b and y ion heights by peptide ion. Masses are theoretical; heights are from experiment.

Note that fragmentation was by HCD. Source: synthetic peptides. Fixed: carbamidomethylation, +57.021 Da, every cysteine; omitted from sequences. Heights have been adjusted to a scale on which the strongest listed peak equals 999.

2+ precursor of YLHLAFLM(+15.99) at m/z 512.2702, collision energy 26
166.053, 999 (y1)
277.155, 20 (b2)
279.137, 290 (y2)
414.214, 100 (b3)
426.206, 70 (y3)
429.747, 20 (b7^2)
497.243, 20 (y4)
527.298, 90 (b4)
598.335, 200 (b5)
610.327, 20 (y5)
745.403, 539 (b6)
747.386, 30 (y6)
858.487, 569 (b7)
860.470, 10 (y7)

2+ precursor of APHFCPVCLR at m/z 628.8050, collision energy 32
169.097, 50 (b2)
175.119, 120 (y1)
288.203, 20 (y2)
306.156, 170 (b3)
448.234, 30 (y3)
453.224, 50 (b4)
476.231, 10 (y7^2)
544.760, 999 (y8^2)
547.302, 10 (y4)
593.286, 220 (y9^2)
613.255, 30 (b5)
644.355, 470 (y5)
804.385, 709 (y6)
809.376, 10 (b7)
951.454, 739 (y7)
1088.513, 220 (y8)

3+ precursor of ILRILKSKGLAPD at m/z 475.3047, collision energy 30
134.045, 50 (y1)
227.175, 20 (b2)
231.098, 689 (y2)
302.135, 40 (y3)
383.277, 30 (b3)
476.837, 30 (b8^2)
496.361, 50 (b4)
505.348, 10 (b9^2)
561.890, 90 (b10^2)
597.408, 999 (b11^2)
599.369, 10 (y11^2)
609.445, 90 (b5)
655.911, 60 (y12^2)
687.367, 40 (y7)
737.540, 30 (b6)
815.462, 10 (y8)

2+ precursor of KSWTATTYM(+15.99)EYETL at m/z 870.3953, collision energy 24
132.102, 130 (y1)
216.134, 40 (b2)
233.150, 999 (y2)
362.192, 120 (y3)
402.214, 80 (b3)
503.261, 100 (b4)
525.255, 70 (y4)
543.750, 90 (b9^2)
574.298, 230 (b5)
608.271, 310 (b10^2)
654.298, 50 (y5)
675.346, 250 (b6)
689.803, 150 (b11^2)
754.324, 310 (b12^2)
776.394, 160 (b7)
801.333, 70 (y6)
804.848, 500 (b13^2)
939.457, 200 (b8)
964.397, 50 (y7)
1065.444, 40 (y8)
1086.492, 230 (b9)
1166.492, 40 (y9)
1215.535, 500 (b10)
1237.529, 20 (y10)
1338.577, 30 (y11)
1378.598, 400 (b11)
1507.641, 639 (b12)

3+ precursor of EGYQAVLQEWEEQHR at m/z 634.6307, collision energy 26
175.119, 60 (y1)
187.071, 50 (b2)
312.178, 50 (y2)
440.236, 40 (y3)
442.704, 40 (y6^2)
478.193, 20 (b4)
507.225, 70 (y7^2)
549.230, 20 (b5)
569.279, 80 (y4)
571.255, 160 (y8^2)
627.797, 639 (y9^2)
648.299, 20 (b6)
677.331, 539 (y10^2)
698.322, 110 (y5)
712.849, 999 (y11^2)
776.879, 250 (y12^2)
858.410, 50 (y13^2)
884.401, 150 (y6)
886.921, 40 (y14^2)
1013.444, 160 (y7)
1141.502, 80 (y8)
1254.586, 40 (y9)

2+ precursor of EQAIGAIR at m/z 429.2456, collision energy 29
175.119, 110 (y1)
258.108, 80 (b2)
265.176, 20 (y5^2)
288.203, 50 (y2)
329.146, 40 (b3)
359.240, 60 (y3)
416.262, 999 (y4)
529.346, 350 (y5)
600.383, 699 (y6)
728.441, 10 (y7)

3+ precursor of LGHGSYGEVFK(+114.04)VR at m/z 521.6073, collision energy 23
175.119, 90 (y1)
258.666, 30 (y3^2)
274.187, 210 (y2)
308.172, 30 (b3)
332.200, 400 (y4^2)
381.735, 220 (y5^2)
401.180, 250 (b8^2)
450.714, 190 (b9^2)
516.325, 440 (y3)
524.248, 30 (b10^2)
615.289, 50 (b6)
628.325, 40 (y10^2)
645.317, 110 (b11^2)
663.394, 999 (y4)
672.310, 100 (b7)
694.852, 50 (b12^2)
696.855, 20 (y11^2)
725.365, 40 (y12^2)
762.462, 180 (y5)
801.353, 779 (b8)
891.505, 20 (y6)
900.421, 370 (b9)
1047.489, 40 (b10)

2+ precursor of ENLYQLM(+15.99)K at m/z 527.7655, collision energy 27
147.113, 260 (y1)
244.093, 549 (b2)
294.148, 470 (y2)
349.681, 90 (y5^2)
357.177, 140 (b3)
406.223, 170 (y6^2)
407.232, 549 (y3)
463.244, 30 (y7^2)
520.240, 20 (b4)
535.291, 789 (y4)
698.354, 999 (y5)
811.438, 360 (y6)
925.481, 40 (y7)

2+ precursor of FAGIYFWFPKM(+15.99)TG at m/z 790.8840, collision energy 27
177.087, 40 (y2)
219.113, 220 (b2)
276.134, 569 (b3)
324.122, 80 (y3)
389.218, 190 (b4)
452.217, 90 (y4)
549.270, 999 (y5)
552.282, 100 (b5)
596.778, 10 (y9^2)
696.339, 360 (y6)
699.350, 70 (b6)
882.418, 220 (y7)
885.429, 70 (b7)
1029.486, 210 (y8)
1032.498, 70 (b8)
1129.551, 40 (b9)
1192.550, 300 (y9)
1257.646, 10 (b10)
1305.634, 20 (y10)
1362.655, 80 (y11)
1404.681, 10 (b11)

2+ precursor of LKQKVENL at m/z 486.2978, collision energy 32
132.102, 280 (y1)
242.186, 390 (b2)
246.145, 270 (y2)
299.208, 40 (b5^2)
363.729, 60 (b6^2)
370.245, 190 (b3)
375.187, 60 (y3)
420.751, 200 (b7^2)
429.756, 899 (y7^2)
498.340, 110 (b4)
597.408, 90 (b5)
602.351, 260 (y5)
726.451, 300 (b6)
730.409, 999 (y6)
840.494, 190 (b7)
858.504, 350 (y7)